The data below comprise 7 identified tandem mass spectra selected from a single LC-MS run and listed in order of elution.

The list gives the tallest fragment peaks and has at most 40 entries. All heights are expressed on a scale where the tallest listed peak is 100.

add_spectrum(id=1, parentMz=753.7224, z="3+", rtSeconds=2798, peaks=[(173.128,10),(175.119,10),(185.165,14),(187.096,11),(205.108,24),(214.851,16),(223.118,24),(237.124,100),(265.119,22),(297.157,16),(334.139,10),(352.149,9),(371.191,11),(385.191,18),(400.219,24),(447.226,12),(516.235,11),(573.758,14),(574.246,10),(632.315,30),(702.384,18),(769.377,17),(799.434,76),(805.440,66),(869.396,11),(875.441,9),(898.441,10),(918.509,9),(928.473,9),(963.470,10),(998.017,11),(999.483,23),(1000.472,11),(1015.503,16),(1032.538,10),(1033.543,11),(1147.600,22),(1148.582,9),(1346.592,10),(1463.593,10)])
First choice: TYSIKYNEIDNISNESIKK (probable)
Chemical formula: C99H159N25O35
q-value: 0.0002
Species: Plasmodium falciparum
Fragment assignments: 237.124 is a2+; 265.119 is b2+; 334.139 is b3-H2O+; 352.149 is b3+; 447.226 is b4-H2O+; 805.440 is y7+; 918.509 is y8+; 998.017 is y17++; 999.483 is b8+; 1147.600 is y10+
Looks chimeric with: NRDFVHFDDTSEPPTETVR (3+), giving 175.119 is y1+; 632.315 is b5+; 769.377 is b6+; 799.434 is y7+; 928.473 is y8+; 1015.503 is y9+

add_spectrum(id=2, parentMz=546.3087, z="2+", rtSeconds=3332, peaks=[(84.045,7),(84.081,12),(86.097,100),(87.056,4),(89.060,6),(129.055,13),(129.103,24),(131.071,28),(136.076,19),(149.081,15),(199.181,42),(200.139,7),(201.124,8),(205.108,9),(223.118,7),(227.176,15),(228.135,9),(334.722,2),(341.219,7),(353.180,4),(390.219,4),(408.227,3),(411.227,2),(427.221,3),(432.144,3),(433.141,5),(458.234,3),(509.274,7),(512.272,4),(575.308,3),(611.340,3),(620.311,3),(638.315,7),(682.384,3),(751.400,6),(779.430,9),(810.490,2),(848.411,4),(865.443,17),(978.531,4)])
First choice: ILNIETNFK (confident)
Chemical formula: C50H82N12O15
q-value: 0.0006
Species: Plasmodium falciparum
Fragment assignments: 84.045 is E-H2O immonium; 84.081 is K-NH3 immonium; 86.097 is L/I immonium; 87.056 is N immonium; 129.103 is y1-H2O+; 199.181 is a2+; 200.139 is internal LN-CO; 227.176 is b2+; 228.135 is internal LN; 341.219 is b3+; 408.227 is y3+; 509.274 is y4+; 620.311 is y5-H2O+; 638.315 is y5+; 751.400 is y6+; 848.411 is y7-NH3+; 865.443 is y7+; 978.531 is y8+

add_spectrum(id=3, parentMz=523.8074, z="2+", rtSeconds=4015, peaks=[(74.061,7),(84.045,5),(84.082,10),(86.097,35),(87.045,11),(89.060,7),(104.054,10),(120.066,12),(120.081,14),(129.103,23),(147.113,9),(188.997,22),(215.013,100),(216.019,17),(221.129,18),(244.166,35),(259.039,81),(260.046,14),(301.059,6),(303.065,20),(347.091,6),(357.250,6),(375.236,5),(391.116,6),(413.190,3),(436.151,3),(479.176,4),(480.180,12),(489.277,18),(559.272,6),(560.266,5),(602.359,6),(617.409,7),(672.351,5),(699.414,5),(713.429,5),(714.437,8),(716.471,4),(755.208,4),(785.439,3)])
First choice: QAMVFLLPK (confident)
Chemical formula: C50H83N11O11S
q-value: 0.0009
Species: Plasmodium falciparum
Fragment assignments: 84.045 is Q-NH3 immonium; 84.082 is K-NH3 immonium; 86.097 is L/I immonium; 104.054 is M immonium; 120.081 is F immonium; 129.103 is y1-H2O+; 147.113 is y1+; 244.166 is y2+; 357.250 is y3+; 413.190 is b4-NH3+; 559.272 is b5-H2O+; 617.409 is y5+; 672.351 is b6-H2O+; 716.471 is y6+; 785.439 is b7-H2O+

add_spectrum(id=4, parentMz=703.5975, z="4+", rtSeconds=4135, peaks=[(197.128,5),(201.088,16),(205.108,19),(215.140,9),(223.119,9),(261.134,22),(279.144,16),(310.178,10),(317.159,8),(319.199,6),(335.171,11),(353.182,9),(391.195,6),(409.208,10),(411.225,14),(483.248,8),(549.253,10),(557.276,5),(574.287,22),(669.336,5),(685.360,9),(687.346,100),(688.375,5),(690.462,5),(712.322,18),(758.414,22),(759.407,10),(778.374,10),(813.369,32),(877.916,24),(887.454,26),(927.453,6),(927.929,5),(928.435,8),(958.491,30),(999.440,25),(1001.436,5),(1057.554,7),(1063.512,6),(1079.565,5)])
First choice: ITTDNLHKNTSDDVAEVAEALYTYK (probable)
Chemical formula: C122H191N31O45
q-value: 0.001
Species: Plasmodium falciparum
Fragment assignments: 197.128 is b2-H2O+; 215.140 is b2+; 310.178 is y2+; 409.208 is b11+++; 411.225 is y3+; 574.287 is y4+; 758.414 is y6+; 778.374 is b7-NH3+; 877.916 is b16++; 887.454 is y7+; 927.453 is b17++; 958.491 is y8+; 1057.554 is y9+

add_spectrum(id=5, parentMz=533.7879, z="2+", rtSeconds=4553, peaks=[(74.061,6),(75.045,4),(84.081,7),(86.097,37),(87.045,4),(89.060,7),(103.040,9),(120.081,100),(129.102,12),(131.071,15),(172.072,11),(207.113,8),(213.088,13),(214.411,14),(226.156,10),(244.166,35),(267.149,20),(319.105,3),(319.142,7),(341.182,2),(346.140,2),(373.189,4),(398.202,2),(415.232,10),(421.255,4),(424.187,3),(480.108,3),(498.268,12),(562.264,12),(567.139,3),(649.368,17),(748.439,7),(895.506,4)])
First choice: GNFVDLFVR (confident)
Chemical formula: C50H75N13O13
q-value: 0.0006
Species: Plasmodium falciparum
Fragment assignments: 86.097 is L/I immonium; 120.081 is F immonium; 172.072 is b2+; 319.142 is b3+; 421.255 is y3+; 649.368 is y5+; 748.439 is y6+; 895.506 is y7+

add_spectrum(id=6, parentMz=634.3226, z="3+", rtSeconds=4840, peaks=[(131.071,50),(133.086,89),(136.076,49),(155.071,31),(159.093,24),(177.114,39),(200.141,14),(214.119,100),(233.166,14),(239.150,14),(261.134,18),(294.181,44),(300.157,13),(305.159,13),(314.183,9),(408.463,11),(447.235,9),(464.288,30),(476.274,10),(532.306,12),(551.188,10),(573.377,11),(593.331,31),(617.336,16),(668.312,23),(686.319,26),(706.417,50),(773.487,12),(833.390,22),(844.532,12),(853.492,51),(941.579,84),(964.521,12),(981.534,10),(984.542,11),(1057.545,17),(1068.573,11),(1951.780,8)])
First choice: KANNNGSFSQFLEGLFK (confident)
Chemical formula: C86H129N23O26
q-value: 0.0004
Species: Plasmodium falciparum
Fragment assignments: 200.141 is b2+; 294.181 is y2+; 300.157 is internal LEG; 314.183 is b3+; 464.288 is y4+; 593.331 is y5+; 668.312 is b7-H2O+; 686.319 is b7+; 706.417 is y6+; 833.390 is b8+; 853.492 is y7+; 964.521 is y8-NH3+; 981.534 is y8+; 1068.573 is y9+

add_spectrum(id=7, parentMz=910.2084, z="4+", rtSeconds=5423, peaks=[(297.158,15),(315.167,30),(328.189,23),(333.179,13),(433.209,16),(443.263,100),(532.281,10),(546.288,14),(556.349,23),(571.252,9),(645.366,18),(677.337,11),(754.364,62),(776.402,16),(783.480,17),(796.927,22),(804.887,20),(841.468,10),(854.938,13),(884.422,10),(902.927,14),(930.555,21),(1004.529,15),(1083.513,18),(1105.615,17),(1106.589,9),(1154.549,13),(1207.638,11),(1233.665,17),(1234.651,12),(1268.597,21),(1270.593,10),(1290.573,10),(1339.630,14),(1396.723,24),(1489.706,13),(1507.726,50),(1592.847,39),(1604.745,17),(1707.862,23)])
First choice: IVDVFAMPQSGNSVSVEAVDPVYQTNMLEELKK (probable)
Chemical formula: C160H257N39O53S2
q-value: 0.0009
Species: Plasmodium falciparum
Fragment assignments: 328.189 is b3+; 433.209 is internal DVFA; 571.252 is internal PQSGNS; 645.366 is b6+; 776.402 is b7+; 796.927 is y13++; 1233.665 is y10+; 1396.723 is y11+; 1592.847 is y13+; 1707.862 is y14+
Looks chimeric with: EIDKLIEFTTSNENYFNILPQAK (3+), giving 443.263 is y4+; 556.349 is y5+; 783.480 is y7+; 841.468 is b7+

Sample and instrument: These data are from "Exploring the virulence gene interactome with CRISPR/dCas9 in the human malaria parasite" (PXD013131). Sample source (organism): Plasmodium falciparum 3D7. The study identifies proteins associated with var virulence gene regulatory elements in Plasmodium falciparum by targeting a tagged, catalytically inactive Cas9 to var promoters or introns, cross-linking, and immunoprecipitating chromatin for label-free proteomics. A non-targeted dCas9 strain served as background control, with replicate immunoprecipitations per strain. Sample conditions: strain: 3D7. Protease: trypsin. These are HCD spectra acquired on Q Exactive HF-X.